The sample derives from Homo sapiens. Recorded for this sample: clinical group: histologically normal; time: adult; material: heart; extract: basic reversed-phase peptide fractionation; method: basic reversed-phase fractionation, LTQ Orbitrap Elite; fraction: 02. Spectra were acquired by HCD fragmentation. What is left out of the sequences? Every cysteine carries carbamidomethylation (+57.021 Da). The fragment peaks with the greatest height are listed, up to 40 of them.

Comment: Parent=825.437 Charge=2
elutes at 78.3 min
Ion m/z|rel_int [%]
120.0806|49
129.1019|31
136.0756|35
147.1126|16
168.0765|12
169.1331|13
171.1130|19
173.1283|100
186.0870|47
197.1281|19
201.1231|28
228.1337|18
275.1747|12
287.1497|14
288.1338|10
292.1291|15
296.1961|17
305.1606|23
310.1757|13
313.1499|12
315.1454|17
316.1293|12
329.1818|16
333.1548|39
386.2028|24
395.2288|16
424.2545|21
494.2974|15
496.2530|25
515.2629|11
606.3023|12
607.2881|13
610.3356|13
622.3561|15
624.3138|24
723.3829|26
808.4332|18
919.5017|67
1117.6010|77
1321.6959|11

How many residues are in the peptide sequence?
The peptide has 14 residues.

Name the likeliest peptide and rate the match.
1. TVQGFPTPVVQWYK	99%

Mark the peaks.
- immonium F, 120.0806
- y1-18, 129.1019
- immonium Y, 136.0756
- y1, 147.1126
- int PV-28, 169.1331
- a2, 173.1283
- int QG, 186.0870
- int PV, 197.1281
- b2, 201.1231
- int VQ, 228.1337
- int QW-28, 287.1497
- int PVV, 296.1961
- y2, 310.1757
- int QW, 315.1454
- b3, 329.1818
- int QGF, 333.1548
- b4, 386.2028
- int PTPV, 395.2288
- int PVVQ, 424.2545
- int PTPVV, 494.2974
- y3, 496.2530
- b5-18, 515.2629
- y4-18, 606.3023
- y4-17, 607.2881
- int PVVQW, 610.3356
- int PTPVVQ, 622.3561
- y4, 624.3138
- y5, 723.3829
- y7, 919.5017
- y9, 1117.6010
- y11, 1321.6959

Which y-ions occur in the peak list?
y1, y2, y3, y4, y5, y7, y9 and y11.

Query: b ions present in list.
b2, b3 and b4.

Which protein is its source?
Myomesin-2 (MYOM2, P54296), residues 176 to 189.